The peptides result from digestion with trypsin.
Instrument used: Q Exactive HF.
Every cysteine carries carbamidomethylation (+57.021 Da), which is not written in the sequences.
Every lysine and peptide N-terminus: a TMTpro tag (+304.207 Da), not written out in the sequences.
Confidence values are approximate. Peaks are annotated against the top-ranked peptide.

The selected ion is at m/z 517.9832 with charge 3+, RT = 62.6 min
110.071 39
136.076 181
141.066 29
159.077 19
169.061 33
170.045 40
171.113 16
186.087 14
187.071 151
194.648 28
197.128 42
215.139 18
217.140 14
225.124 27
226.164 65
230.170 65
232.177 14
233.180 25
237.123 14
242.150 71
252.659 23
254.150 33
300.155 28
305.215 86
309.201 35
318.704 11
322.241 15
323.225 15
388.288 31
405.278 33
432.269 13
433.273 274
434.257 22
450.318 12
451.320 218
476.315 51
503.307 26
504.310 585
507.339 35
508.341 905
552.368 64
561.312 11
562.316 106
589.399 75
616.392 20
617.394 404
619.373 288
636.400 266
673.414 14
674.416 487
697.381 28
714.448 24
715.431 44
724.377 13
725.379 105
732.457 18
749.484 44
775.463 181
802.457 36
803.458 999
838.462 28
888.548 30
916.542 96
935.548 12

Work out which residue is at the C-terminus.
Lysine [K].

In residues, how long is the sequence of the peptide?
9 residues.

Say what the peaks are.
159.077 = int(GE-CO) | 169.061 = int(GE-H2O) | 171.113 = int(LG) | 186.087 = int(QG) | 187.071 = int(GE) | 226.164 = y1(2+) | 242.150 = int(LQ) | 300.155 = int(LGE) | 305.215 = intact tag | 318.704 = y3(2+) | 405.278 = a1 | 433.273 = b1 | 451.320 = y1 | 476.315 = a2 | 504.310 = b2 | 508.341 = y2 | 589.399 = a3 | 617.394 = b3 | 619.373 = y3-NH3 | 636.400 = y3 | 674.416 = b4 | 732.457 = y4-NH3 | 749.484 = y4 | 775.463 = a5 | 803.458 = b5 | 888.548 = a6 | 916.542 = b6 | 935.548 = y6

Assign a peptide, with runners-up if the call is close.
QALGELQGK
Posterior probability: 99%